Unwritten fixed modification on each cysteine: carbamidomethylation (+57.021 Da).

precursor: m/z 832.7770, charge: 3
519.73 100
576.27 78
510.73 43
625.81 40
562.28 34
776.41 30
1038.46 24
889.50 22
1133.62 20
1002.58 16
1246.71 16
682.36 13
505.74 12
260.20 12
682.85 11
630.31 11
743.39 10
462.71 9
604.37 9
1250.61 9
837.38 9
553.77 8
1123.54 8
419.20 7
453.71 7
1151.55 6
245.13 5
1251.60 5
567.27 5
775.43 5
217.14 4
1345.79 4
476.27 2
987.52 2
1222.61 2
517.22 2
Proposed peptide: ELRDHADSNIVIMLIGN(deam)KTDLK (95%)
Modifications: deamidation on N17
Chemical formula: C107H182N30O36S
Calculated monoisotopic mass: 2495.3054 Da
Mass error: +1.5 ppm
Measured neutral mass: 2495.309 Da
Order not fixed by the main ion series: E1-D7, G16-N17, T19-D20, L21-K22
Ions assigned: 519.73 (b9²⁺), 576.27 (b10²⁺), 510.73 (b9-H2O²⁺), 625.81 (b11²⁺), 776.41 (y7), 1038.46 (b9), 889.50 (y8), 1133.62 (y10), 1002.58 (y9), 1246.71 (y11), 682.36 (b12²⁺), 260.20 (y2), 462.71 (b8²⁺), 604.37 (y5), 1250.61 (b11), 837.38 (b7), 1123.54 (a10), 419.20 (b7²⁺), 453.71 (b8-H2O²⁺), 1151.55 (b10), 245.13 (internal-IM), 567.27 (b10-H2O²⁺), 217.14 (internal-IM-CO), 1345.79 (y12), 476.27 (y4), 1222.61 (a11)

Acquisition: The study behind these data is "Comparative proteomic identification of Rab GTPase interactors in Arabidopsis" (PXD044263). The sample was prepared from Arabidopsis thaliana. Conditions of this sample: strain: Col-0; material: roots; treatment: naphthyl acetic acid; dose: 5 µM; time: 3 days after treatment (17 days growth); medium: 0.3x Murashige and Skoog, 1% sucrose, liquid; extract: anti-GFP co-immunoprecipitation of crosslinked microsomes. Digestion was done with trypsin. The instrument used was Q Exactive.